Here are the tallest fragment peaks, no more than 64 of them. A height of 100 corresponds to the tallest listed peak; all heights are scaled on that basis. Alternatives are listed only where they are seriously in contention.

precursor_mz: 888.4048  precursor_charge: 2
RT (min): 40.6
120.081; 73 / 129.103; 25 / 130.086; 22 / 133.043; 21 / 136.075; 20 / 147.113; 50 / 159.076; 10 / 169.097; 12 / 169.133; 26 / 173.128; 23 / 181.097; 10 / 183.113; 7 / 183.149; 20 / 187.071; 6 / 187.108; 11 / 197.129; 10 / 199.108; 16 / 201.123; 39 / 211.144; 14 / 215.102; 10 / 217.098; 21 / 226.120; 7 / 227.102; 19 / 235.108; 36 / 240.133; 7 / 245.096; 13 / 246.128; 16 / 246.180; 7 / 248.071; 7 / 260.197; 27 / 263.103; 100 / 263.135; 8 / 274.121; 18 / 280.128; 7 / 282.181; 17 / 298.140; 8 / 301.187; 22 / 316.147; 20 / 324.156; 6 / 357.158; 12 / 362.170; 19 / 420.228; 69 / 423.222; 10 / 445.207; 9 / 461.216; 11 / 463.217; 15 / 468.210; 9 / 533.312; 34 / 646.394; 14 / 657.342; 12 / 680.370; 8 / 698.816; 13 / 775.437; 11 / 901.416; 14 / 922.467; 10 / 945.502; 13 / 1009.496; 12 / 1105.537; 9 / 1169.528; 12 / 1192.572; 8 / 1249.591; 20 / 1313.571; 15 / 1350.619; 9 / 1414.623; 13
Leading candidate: FDVTGSC[Carbamidomethyl]SM[Oxidation]ELLC[Carbamidomethyl]IK - 99%
Mods: carbamidomethylation on C7, oxidation on M9 and carbamidomethylation on C13
Chemical formula: C74H122N18O26S3
Calculated monoisotopic mass: 1774.7940 Da
Share of listed intensity explained: 71%
Bonds covered: 12 of 14
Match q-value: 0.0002
Residues whose order the peaks leave open: F1-D2, G5-S6
Matched peaks: 263.103 -> b2 | 120.081 -> imm F | 420.228 -> y3 | 147.113 -> y1 | 201.123 -> int. VT | 235.108 -> a2 | 533.312 -> y4 | 260.197 -> y2 | 129.103 -> y1-H2O | 173.128 -> int. VT-CO | 130.086 -> y1-NH3 | 133.043 -> imm C(cam) | 316.147 -> int. DVT | 1249.591 -> y11-CH4SO | 362.170 -> b3 | 274.121 -> int. LC[Carbamidomethyl] | 246.128 -> int. LC[Carbamidomethyl]-CO | 463.217 -> b4 | 1313.571 -> y11 | 646.394 -> y5 | 945.502 -> y8-CH4SO | 245.096 -> b2-H2O | 1414.623 -> y12 | 698.816 -> y12-H2O²⁺ | 1009.496 -> y8 | 1169.528 -> y9 | 775.437 -> y6 | 187.108 -> int. DV-CO | 215.102 -> int. DV | 159.076 -> int. TG | 922.467 -> y7 | 1105.537 -> y9-CH4SO | 445.207 -> b4-H2O | 1192.572 -> y10-CH4SO | 298.140 -> int. DVT-H2O | 183.113 -> int. VT-H2O | 248.071 -> int. SC[Carbamidomethyl]

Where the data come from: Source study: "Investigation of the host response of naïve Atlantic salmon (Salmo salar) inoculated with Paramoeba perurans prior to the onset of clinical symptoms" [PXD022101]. Sample from Salmo salar. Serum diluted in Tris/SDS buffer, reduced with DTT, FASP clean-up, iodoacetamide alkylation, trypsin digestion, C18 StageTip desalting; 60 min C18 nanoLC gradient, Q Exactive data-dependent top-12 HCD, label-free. Sample details: material: blood serum. Cleavage enzyme: trypsin. The instrument in this experiment was Q Exactive; ions were fragmented by HCD.